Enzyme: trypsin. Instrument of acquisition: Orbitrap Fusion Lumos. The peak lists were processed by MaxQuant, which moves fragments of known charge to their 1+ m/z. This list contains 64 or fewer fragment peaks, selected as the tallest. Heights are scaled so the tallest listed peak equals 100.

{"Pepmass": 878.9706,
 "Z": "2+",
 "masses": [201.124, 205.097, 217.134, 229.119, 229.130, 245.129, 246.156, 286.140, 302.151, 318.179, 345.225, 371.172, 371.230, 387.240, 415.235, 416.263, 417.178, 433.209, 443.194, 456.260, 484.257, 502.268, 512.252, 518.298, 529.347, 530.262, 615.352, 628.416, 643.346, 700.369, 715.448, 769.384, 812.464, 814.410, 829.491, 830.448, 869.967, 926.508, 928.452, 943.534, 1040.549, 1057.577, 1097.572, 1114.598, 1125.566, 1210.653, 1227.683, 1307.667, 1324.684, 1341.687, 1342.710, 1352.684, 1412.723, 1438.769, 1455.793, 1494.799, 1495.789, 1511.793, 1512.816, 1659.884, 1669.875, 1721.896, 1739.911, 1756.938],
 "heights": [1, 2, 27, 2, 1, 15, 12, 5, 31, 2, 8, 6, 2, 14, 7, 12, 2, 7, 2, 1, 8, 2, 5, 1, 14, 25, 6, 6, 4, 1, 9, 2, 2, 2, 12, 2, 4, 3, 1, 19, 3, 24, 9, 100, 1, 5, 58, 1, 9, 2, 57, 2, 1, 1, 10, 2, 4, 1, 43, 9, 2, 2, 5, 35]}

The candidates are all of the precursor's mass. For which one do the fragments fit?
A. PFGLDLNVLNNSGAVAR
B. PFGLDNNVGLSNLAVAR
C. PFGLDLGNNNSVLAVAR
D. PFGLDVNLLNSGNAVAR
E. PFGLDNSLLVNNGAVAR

It's C: PFGLDLGNNNSVLAVAR. The matched b and y ions number 18 for A, 17 for B, 27 for C, 16 for D and 16 for E.

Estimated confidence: 99%
Peak assignments: 201.124 [LD-CO internal], 205.097 [FG internal], 217.134 [a2], 229.119 [LD internal], 229.130 [y2-NH3], 245.129 [b2], 246.156 [y2], 286.140 [GLD internal], 302.151 [b3], 318.179 [FGL internal], 345.225 [y3], 371.230 [SVLA internal], 387.240 [a4], 415.235 [b4], 416.263 [y4], 433.209 [FGLD internal], 502.268 [a5], 512.252 [b5-H2O], 529.347 [y5], 530.262 [b5], 615.352 [a6], 628.416 [y6], 643.346 [b6], 700.369 [b7], 715.448 [y7], 812.464 [y8-NH3], 814.410 [b8], 829.491 [y8], 830.448 [y16++], 869.967 [precursor-H2O++], 926.508 [y9-NH3], 928.452 [b9], 943.534 [y9], 1040.549 [y10-NH3], 1057.577 [y10], 1097.572 [y11-NH3], 1114.598 [y11], 1210.653 [y12-NH3], 1227.683 [y12], 1341.687 [b13], 1342.710 [y13], 1412.723 [b14], 1438.769 [y14-NH3], 1455.793 [y14], 1494.799 [y15-H2O], 1495.789 [y15-NH3], 1511.793 [b15], 1512.816 [y15], 1659.884 [y16], 1756.938 [precursor]